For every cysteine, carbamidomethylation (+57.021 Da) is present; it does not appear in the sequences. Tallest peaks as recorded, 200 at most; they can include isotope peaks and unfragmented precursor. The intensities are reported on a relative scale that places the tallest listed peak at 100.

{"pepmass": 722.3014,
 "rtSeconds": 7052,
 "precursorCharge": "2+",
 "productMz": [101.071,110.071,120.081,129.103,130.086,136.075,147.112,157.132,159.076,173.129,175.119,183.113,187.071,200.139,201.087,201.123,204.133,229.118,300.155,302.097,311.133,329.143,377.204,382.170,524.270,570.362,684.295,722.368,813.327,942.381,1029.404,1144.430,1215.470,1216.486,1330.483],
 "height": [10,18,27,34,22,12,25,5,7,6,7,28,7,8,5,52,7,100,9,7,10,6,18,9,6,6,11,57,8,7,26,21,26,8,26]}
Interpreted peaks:
- y1 +K, 147.11
- y3 +TE, 377.20
- y4 +F, 524.27
- y5 +C, 684.30
- y6 +E, 813.33
- y7 +E, 942.38
- y8 +S, 1029.40
- y9 +D, 1144.43
- y10 +A, 1215.47
- y11 +D, 1330.48
- b2 +ID, 229.12
- b3 +A, 300.16
- y1-H2O, 129.10
- y1-NH3, 130.09
- a2, 201.12
- int DA-CO, 159.08
- int DA, 187.07
- int DAD, 302.10
- imm(F), 120.08
Match: IDADSEECFTEK 0.99
Elemental formula: C59H90N14O26S | Calculated mass: 1442.5871 Da | Mass error: +0.8 ppm | Share of listed intensity explained: 68% | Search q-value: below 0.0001 | Neutral mass: 1442.588 Da | Order taken from the database: T10-E11

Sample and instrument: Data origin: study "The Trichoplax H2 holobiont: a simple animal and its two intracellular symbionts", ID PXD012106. Sample from Trichoplax sp. H2. Conditions of this sample: material: whole animals. The digesting enzyme was trypsin. Spectra were acquired by HCD fragmentation; the instrument was Q Exactive.